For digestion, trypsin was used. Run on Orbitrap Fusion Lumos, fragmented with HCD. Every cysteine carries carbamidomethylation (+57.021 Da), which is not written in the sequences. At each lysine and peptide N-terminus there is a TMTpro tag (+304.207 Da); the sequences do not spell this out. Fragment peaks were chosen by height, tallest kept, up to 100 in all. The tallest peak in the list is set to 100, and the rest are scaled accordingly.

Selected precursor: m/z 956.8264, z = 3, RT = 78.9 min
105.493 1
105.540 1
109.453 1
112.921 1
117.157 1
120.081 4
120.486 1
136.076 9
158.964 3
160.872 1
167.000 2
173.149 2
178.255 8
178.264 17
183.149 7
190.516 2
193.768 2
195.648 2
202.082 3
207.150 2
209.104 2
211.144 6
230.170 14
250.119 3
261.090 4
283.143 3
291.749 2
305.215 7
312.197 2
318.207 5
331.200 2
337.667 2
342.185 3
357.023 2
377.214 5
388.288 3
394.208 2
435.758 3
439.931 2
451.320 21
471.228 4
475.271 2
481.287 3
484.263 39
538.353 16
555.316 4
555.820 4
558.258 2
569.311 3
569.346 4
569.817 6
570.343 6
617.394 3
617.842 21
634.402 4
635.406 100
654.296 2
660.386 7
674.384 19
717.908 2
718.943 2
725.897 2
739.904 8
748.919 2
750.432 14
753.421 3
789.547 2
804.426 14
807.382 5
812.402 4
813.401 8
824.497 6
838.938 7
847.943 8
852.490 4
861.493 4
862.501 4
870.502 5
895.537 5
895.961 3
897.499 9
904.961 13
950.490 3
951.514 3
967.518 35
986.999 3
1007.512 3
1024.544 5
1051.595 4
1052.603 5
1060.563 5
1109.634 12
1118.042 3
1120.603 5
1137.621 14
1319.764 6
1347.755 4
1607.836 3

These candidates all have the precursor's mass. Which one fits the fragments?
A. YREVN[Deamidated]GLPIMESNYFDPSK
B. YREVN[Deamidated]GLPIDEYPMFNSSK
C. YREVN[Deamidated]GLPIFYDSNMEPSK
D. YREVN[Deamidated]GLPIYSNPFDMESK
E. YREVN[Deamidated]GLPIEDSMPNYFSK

A, i.e. YREVN[Deamidated]GLPIMESNYFDPSK.

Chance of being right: 0.99
Interpreted peaks:
| m/z | ion |
|---|---|
| 635.406 | y3 |
| 484.263 | b5^2 |
| 967.518 | b5 |
| 451.320 | y1 |
| 617.842 | b8^2 |
| 674.384 | b9^2 |
| 538.353 | y2 |
| 750.432 | y4 |
| 1137.621 | b7 |
| 804.426 | b11^2 |
| 904.961 | b13^2 |
| 1109.634 | a7 |
| 897.499 | y5 |
| 136.076 | imm Y |
| 739.904 | b10^2 |
| 847.943 | b12^2 |
| 305.215 | cleaved tag |
| 838.938 | b12-H2O^2 |
| 183.149 | internal LP-CO |
| 824.497 | a4 |
| 211.144 | internal LP |
| 1319.764 | a9 |
| 318.207 | y3^2 |
| 1120.603 | b7-NH3 |
| 1024.544 | b6 |
| 1060.563 | y6 |
| 377.214 | b3^2 |
| 261.090 | internal ME |
| 852.490 | b4 |
| 471.228 | internal PIME |
| 1347.755 | b9 |
| 120.081 | imm F |
| 753.421 | b3 |
| 617.394 | y3-H2O |
| 895.961 | b13-H2O^2 |
| 1607.836 | b11 |
| 950.490 | b5-NH3 |
| 1007.512 | b6-NH3 |
| 342.185 | internal PIM |
| 569.311 | b7^2 |
| 202.082 | internal SN |
| 558.258 | internal PIMES |